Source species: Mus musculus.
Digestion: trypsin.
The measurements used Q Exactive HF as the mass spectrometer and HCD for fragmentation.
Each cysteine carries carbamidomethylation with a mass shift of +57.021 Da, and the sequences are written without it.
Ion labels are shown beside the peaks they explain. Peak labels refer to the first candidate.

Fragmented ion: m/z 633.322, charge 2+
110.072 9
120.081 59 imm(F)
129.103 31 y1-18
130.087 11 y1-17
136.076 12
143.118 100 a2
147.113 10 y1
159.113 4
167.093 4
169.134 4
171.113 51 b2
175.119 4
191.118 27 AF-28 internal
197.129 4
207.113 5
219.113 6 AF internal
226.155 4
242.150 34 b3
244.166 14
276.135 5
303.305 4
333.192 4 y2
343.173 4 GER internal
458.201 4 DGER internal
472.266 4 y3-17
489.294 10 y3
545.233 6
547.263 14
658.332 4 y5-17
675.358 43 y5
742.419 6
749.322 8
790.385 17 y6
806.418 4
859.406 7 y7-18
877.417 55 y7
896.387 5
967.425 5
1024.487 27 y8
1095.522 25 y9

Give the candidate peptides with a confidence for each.
GIAFSDGERWK
Confidence: 0.99

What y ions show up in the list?
y1, y2, y3, y5, y6, y7, y8 and y9.

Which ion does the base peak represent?
The ion at m/z 143.118 is a2, corresponding to the first 2 residues (GI), charge 1+, minus CO.

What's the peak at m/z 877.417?
m/z 877.417 is y7: the last 7 residues (SDGERWK), charge 1+.

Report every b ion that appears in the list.
b2 and b3.